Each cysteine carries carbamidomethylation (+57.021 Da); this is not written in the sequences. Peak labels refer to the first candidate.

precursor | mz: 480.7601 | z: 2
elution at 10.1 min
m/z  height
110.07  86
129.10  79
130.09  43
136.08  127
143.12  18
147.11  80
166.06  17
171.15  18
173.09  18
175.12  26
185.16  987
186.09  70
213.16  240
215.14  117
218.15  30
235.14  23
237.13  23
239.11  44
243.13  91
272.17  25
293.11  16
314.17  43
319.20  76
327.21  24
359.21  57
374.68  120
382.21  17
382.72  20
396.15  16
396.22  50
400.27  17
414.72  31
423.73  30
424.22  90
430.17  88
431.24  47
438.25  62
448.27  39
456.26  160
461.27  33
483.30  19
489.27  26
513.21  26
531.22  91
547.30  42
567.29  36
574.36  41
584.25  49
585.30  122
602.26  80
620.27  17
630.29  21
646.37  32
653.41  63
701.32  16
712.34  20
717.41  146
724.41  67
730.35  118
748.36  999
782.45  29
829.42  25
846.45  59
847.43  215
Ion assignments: y(1) +K 147.11 | y(2) +A 218.15 | y(3) +T 319.20 | y(4) +H 456.26 | y(5) +E 585.30 | y(6) +Y 748.36 | y(6)^2 374.68 | y(7) +V 847.43 | y(7)^2 424.22 | b(2) +LV 213.16 | y(1)-H2O 129.10 | y(1)-NH3 130.09 | y(4)-H2O 438.25 | y(5)-H2O 567.29 | y(6)-H2O 730.35 | y(7)-H2O 829.42 | a(2) 185.16 | int(TA) 173.09 | int(HT) 239.11 | int(YE) 293.11 | int(YEH) 430.17 | int(YEHT) 531.22 | imm(H) 110.07 | imm(Y) 136.08
Suggested sequence: LVYEHTAK, firm, 99%
Modified residues: none; Molecular formula: C44H69N11O13; Explained intensity: 71%; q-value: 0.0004

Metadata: enzyme=trypsin. The measurements used Orbitrap Exploris 480 as the mass spectrometer and HCD for fragmentation.